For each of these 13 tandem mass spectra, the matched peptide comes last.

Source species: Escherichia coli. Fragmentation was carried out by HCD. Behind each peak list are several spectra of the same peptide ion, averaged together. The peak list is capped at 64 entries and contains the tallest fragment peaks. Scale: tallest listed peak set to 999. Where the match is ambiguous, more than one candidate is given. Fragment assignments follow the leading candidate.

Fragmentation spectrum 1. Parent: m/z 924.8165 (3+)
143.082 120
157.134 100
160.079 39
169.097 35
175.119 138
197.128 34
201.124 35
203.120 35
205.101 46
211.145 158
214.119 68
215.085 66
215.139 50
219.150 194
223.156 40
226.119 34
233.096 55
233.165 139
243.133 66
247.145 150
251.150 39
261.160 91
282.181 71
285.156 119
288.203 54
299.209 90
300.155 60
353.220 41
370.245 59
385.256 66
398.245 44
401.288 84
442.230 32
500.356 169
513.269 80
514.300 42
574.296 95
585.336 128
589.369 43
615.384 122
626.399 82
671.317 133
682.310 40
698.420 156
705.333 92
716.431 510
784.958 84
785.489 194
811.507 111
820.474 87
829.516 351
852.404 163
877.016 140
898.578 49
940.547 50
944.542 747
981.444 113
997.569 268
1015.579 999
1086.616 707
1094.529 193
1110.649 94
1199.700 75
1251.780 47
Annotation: 143.08 internal-AA | 175.12 y1 | 197.13 internal-IT-H2O | 215.14 internal-IT | 243.13 internal-EL | 288.20 y2 | 300.16 internal-ADI | 401.29 y3 | 500.36 y4 | 615.38 y5 | 698.42 y6-H2O | 716.43 y6 | 811.51 y7-H2O | 829.52 y7 | 944.54 y8 | 997.57 y9-H2O | 1015.58 y9 | 1086.62 y10 | 1199.70 y11
Proposed peptides: {"C[Carbamidomethyl]FPRELDEQQKAALAADITDVIIR": "90%"}
Modifications: carbamidomethylation on C1
Calculated mass: 2771.4276 Da

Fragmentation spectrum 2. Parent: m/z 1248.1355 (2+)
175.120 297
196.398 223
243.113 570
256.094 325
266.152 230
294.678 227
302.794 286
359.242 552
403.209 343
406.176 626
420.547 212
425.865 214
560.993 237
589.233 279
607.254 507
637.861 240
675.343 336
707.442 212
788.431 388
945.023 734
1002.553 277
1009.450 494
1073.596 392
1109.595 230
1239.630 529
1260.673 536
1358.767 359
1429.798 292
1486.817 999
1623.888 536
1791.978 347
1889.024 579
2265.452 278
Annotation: 175.12 y1 | 243.11 b2 | 266.15 internal-PPA | 359.24 y3 | 403.21 internal-PPAH | 406.18 b3 | 589.23 b5-H2O | 607.25 b5 | 675.34 y6 | 788.43 y7 | 945.02 y19++ | 1002.55 y9 | 1009.45 b9 | 1073.60 y10 | 1239.63 parent-NH3++ | 1358.77 y13 | 1429.80 y14 | 1486.82 y15 | 1623.89 y16 | 1791.98 y18 | 1889.02 y19
Proposed peptides: {"[Carbamidomethyl]-ANYSNPPAHGASVVATILSNDALR": "99%"}
Modifications: carbamidomethylation on the N-terminus
Calculated mass: 2494.2564 Da

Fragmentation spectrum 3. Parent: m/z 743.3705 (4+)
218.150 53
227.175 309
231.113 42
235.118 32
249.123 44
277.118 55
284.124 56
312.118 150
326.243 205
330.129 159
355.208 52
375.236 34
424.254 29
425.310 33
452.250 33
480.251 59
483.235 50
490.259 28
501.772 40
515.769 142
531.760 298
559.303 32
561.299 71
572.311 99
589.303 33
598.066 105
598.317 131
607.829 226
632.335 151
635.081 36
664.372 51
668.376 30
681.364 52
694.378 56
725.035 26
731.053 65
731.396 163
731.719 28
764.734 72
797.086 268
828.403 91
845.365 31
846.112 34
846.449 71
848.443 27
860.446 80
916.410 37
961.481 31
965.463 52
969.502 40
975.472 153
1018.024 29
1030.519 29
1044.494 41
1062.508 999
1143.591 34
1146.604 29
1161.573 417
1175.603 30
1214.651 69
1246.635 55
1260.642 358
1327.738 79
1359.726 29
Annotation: 218.15 y2 | 312.12 b3-H2O | 330.13 b3 | 355.21 y3 | 483.24 y8++ | 531.76 y9++ | 668.38 y6 | 828.40 y7 | 848.44 y15++ | 965.46 y8 | 969.50 y17++ | 1044.49 y9-H2O | 1062.51 y9 | 1175.60 y10 | 1246.64 y11 | 1359.73 y12
Proposed peptides: {"EAEFPT[Carbamidomethyl]GIMLEQHAIAIPHC[Carbamidomethyl]EAIHAK": "90%"}
Modifications: carbamidomethylation on T6 and carbamidomethylation on C20
Calculated mass: 2969.4528 Da

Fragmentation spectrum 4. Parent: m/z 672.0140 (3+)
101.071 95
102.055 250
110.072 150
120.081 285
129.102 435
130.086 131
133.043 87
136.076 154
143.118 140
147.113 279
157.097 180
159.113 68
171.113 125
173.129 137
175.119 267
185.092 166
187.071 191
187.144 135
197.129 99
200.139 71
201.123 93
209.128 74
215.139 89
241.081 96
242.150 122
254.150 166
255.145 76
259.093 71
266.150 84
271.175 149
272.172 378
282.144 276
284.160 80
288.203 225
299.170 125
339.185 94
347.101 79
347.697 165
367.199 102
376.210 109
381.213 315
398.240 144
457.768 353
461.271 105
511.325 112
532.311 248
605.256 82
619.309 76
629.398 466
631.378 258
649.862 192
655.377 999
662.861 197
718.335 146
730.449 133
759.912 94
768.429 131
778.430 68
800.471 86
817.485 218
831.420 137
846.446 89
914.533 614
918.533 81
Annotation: 101.07 Q immonium | 102.06 E immonium | 129.10 y1-H2O | 130.09 y1-NH3 | 133.04 C(cam) immonium | 147.11 y1 | 266.15 internal-PSV-H2O | 271.18 a2 | 282.14 b2-NH3 | 284.16 internal-PSV | 299.17 b2 | 347.10 internal-C[Carbamidomethyl]GE | 381.21 b3-NH3 | 398.24 b3 | 457.77 y9++ | 461.27 y4 | 511.33 b4 | 532.31 y5 | 631.38 y6 | 730.45 y7 | 817.49 y8 | 914.53 y9
Proposed peptides: {"[Carbamidomethyl]-QIVLNC[Carbamidomethyl]GEEPSVVANTVK": "99%"}
Modifications: carbamidomethylation on the N-terminus and carbamidomethylation on C6
Calculated mass: 2013.0201 Da

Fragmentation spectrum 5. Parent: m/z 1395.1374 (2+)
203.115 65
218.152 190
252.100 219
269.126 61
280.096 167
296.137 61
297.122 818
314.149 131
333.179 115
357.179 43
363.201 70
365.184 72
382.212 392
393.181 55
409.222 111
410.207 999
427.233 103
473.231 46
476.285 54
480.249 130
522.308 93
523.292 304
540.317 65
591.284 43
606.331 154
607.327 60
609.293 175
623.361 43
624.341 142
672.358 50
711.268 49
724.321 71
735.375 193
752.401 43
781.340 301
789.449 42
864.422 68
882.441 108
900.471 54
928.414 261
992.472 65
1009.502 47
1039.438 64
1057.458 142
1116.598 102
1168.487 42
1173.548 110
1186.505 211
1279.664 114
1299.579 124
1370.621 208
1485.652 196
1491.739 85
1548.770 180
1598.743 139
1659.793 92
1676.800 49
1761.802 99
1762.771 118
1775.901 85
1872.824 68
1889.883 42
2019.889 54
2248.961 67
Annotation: 218.15 y2 | 297.12 b2-H2O | 333.18 y3 | 410.21 b3-H2O | 473.23 internal-LTEE | 480.25 y4 | 523.29 b4-H2O | 591.28 y5-H2O | 609.29 y5 | 624.34 b5-H2O | 724.32 y6 | 781.34 y7 | 928.41 y8 | 1039.44 y9-H2O | 1057.46 y9 | 1168.49 y10-H2O | 1173.55 b9-H2O | 1186.51 y10 | 1299.58 y11 | 1370.62 y12 | 1485.65 y13 | 1598.74 y14 | 1761.80 y15 | 1872.82 y16-NH3
Proposed peptides: {"[Carboxymethyl]-QQILTEEQYLDALEEFGDEFDAK": "99%"}
Modifications: carboxymethylation on the N-terminus
Calculated mass: 2788.2603 Da

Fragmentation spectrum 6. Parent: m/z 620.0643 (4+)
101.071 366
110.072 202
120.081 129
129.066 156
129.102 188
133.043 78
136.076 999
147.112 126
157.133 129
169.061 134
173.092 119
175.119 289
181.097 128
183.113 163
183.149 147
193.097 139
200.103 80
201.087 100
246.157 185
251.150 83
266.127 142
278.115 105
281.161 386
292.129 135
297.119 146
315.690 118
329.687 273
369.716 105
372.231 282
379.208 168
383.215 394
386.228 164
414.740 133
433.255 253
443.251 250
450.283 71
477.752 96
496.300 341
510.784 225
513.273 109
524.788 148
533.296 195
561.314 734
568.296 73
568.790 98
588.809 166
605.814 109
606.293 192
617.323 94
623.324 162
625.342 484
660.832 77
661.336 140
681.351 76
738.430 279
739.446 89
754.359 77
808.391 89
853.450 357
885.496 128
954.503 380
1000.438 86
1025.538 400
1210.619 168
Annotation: 101.07 Q immonium | 110.07 H immonium | 136.08 Y immonium | 173.09 internal-AT | 175.12 y1 | 200.10 internal-QA | 246.16 y2 | 251.15 internal-IH | 266.13 internal-HQ | 278.12 internal-GGY | 292.13 internal-YQ | 369.72 y6++ | 379.21 internal-IHQ | 383.22 y3 | 477.75 y8++ | 496.30 y4 | 513.27 y9++ | 568.30 y10-H2O++ | 568.79 y10-NH3++ | 605.81 y11++ | 625.34 y5 | 660.83 y12-H2O++ | 738.43 y6 | 808.39 y15++ | 853.45 y7 | 954.50 y8 | 1025.54 y9 | 1210.62 y11
Proposed peptides: {"VM[Carbamyl]IHQPLGGYQGQATDIEIHAR": "99%"}
Modifications: carbamylation on M2
Calculated mass: 2476.2281 Da

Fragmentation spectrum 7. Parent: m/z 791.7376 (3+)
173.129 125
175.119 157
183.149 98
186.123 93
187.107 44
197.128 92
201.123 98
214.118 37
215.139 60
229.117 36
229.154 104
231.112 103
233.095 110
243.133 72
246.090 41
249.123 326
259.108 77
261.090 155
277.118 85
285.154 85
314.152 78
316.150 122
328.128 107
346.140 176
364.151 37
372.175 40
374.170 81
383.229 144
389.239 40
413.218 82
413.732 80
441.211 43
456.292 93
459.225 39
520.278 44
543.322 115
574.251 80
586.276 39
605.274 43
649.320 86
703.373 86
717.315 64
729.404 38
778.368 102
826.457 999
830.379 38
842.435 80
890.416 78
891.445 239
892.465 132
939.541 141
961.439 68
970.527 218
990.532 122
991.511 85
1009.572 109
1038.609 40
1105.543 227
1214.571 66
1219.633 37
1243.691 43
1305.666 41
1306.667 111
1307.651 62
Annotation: 175.12 y1 | 233.10 a2 | 261.09 b2 | 314.15 internal-PLC | 413.73 y7++ | 456.29 y4 | 543.32 y5 | 729.40 y6 | 826.46 y7 | 939.54 y8 | 991.51 y18-H2O++ | 1038.61 y9
Proposed peptides: {"EMLPLCYEEGVAVIPWSPLAR": "90%"}
Modifications: none
Calculated mass: 2372.1909 Da

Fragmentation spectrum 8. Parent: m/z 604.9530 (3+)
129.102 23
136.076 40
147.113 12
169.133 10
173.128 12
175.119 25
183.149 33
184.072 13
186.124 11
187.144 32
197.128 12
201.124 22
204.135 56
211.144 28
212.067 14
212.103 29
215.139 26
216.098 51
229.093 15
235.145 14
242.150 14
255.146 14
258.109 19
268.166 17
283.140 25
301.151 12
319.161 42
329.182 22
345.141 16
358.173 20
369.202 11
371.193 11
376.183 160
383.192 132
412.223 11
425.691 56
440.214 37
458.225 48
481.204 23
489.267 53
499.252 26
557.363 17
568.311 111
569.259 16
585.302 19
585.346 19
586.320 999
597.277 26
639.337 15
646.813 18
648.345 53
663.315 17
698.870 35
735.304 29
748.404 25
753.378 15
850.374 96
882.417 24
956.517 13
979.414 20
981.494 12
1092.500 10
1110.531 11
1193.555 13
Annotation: 136.08 Y immonium | 175.12 y1 | 358.17 b4 | 369.20 y3 | 425.69 y7++ | 481.20 y8-H2O++ | 597.28 y10++ | 646.81 y11++ | 735.30 y6-H2O | 850.37 y7 | 979.41 y8 | 1092.50 y9 | 1193.56 y10
Proposed peptides: {"[Carbamidomethyl]-GATAYVTLEPCS[Carbamidomethyl]HHGR": "90%"}
Modifications: carbamidomethylation on the N-terminus and carbamidomethylation on S12
Calculated mass: 1811.8373 Da

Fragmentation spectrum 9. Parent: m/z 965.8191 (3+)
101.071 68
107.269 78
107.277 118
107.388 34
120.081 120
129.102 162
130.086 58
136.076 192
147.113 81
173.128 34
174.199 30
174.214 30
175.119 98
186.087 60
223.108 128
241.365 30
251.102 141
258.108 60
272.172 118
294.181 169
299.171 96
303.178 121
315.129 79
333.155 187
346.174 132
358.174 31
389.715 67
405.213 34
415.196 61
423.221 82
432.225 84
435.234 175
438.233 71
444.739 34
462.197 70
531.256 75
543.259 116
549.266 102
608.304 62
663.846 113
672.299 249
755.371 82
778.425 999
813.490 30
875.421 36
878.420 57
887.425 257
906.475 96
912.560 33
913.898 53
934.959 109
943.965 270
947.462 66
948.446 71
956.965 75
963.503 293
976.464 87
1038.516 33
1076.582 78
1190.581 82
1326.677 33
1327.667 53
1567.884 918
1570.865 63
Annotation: 101.07 Q immonium | 120.08 F immonium | 136.08 Y immonium | 175.12 y1 | 272.17 y2 | 299.17 internal-IGQ | 389.72 y6++ | 435.23 y3 | 663.85 y11++ | 778.43 y6 | 906.48 y7 | 963.50 y8 | 1076.58 y9 | 1326.68 y11 | 1327.67 y11 iso1
Proposed peptides: {"LLSKMPTMAAMCYKYSIGQPFVYPR": "90%"}
Modifications: none
Calculated mass: 2894.4355 Da

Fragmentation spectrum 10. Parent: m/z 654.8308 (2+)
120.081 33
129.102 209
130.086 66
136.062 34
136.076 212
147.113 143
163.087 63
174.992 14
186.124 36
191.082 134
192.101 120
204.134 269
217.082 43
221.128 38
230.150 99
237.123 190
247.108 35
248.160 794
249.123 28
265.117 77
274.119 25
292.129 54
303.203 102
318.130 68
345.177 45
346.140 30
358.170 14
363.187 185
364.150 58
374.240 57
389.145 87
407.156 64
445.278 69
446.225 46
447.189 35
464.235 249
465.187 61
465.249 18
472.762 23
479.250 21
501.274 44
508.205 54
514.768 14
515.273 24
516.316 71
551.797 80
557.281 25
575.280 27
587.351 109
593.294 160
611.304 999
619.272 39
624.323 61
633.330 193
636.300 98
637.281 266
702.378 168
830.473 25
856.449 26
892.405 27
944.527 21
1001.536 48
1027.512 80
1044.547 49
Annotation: 129.10 y1-H2O | 130.09 y1-NH3 | 136.08 Y immonium | 147.11 y1 | 186.12 y2-H2O | 204.13 y2 | 303.20 y3 | 358.17 internal-NKD | 374.24 y4 | 445.28 y5 | 472.76 y10++ | 501.27 y11++ | 516.32 y6 | 587.35 y7 | 702.38 y8 | 830.47 y9 | 1001.54 y11
Proposed peptides: {"YT[Carbamyl]GNKDAAAAVGK": "99%"}
Modifications: carbamylation on T2
Calculated mass: 1307.6470 Da

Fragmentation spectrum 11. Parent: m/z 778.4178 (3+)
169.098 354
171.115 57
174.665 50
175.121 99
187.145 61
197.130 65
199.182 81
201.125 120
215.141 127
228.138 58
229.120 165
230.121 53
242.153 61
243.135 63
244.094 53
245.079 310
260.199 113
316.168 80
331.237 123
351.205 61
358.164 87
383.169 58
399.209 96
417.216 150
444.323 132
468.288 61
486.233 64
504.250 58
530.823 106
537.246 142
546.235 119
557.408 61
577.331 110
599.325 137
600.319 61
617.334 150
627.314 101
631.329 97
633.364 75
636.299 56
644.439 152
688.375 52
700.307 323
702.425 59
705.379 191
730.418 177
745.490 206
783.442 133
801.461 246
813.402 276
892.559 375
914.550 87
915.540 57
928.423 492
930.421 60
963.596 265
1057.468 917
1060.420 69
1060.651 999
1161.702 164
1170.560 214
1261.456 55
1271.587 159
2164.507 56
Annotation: 169.10 b1 | 260.20 y2 | 316.17 internal-PAF | 331.24 y3 | 358.16 internal-LDE | 417.22 internal-TPAF | 444.32 y4 | 504.25 internal-PAFTS | 530.82 y10++ | 557.41 y5 | 617.33 internal-PAFTSL | 644.44 y6 | 745.49 y7 | 892.56 y8 | 963.60 y9 | 1060.65 y10 | 1161.70 y11
Proposed peptides: {"[Propionamide]-PQQNYLDELTPAFTSLLAIK": "99%"}
Modifications: propionamide on the N-terminus
Calculated mass: 2332.2315 Da

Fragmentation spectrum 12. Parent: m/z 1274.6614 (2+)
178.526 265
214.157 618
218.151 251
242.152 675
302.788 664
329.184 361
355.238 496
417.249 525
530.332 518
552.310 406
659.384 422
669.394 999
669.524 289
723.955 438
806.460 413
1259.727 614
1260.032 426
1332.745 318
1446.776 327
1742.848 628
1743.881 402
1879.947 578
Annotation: 214.16 a2 | 218.15 y2 | 242.15 b2 | 329.18 y3-NH3 | 355.24 b3 | 417.25 y4 | 530.33 y5 | 552.31 b5-H2O | 659.38 y6 | 669.39 b6 | 806.46 b7 | 1332.75 b12 | 1446.78 b13 | 1743.88 b15-NH3 | 1879.95 y16
Proposed peptides: {"[Carbamidomethyl]-ALLTNVHGLNLENWQEELAQAK": "90%"}
Modifications: carbamidomethylation on the N-terminus
Calculated mass: 2547.3082 Da

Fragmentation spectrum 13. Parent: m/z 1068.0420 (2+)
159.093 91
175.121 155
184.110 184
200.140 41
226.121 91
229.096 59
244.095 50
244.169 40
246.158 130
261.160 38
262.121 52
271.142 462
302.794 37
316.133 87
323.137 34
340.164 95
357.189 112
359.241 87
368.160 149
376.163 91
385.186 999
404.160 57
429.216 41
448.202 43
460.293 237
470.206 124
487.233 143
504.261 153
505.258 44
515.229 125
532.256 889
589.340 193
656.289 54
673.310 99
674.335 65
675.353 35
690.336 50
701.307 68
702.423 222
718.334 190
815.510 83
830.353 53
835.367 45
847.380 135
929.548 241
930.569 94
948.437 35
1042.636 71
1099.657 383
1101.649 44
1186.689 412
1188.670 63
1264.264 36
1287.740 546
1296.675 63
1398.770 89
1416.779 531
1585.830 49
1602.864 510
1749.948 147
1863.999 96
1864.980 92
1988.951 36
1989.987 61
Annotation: 159.09 W immonium | 175.12 y1 | 229.10 internal-NN | 246.16 y2 | 262.12 internal-NF | 316.13 internal-WE | 359.24 y3 | 368.16 b3-H2O | 376.16 internal-NNF | 448.20 internal-NFW | 460.29 y4 | 515.23 b4-H2O | 589.34 y5 | 701.31 b5-H2O | 702.42 y6 | 815.51 y7 | 830.35 b6-H2O | 929.55 y8 | 1042.64 y9 | 1099.66 y10 | 1186.69 y11 | 1287.74 y12 | 1398.77 y13-H2O | 1416.78 y13 | 1585.83 y14-NH3 | 1602.86 y14 | 1749.95 y15 | 1864.00 y16 | 1864.98 y16 iso1
Proposed peptides: {"[Carboxymethyl]-VNNFWETSGLNILETLAR": "99%"}
Modifications: carboxymethylation on the N-terminus
Calculated mass: 2134.0695 Da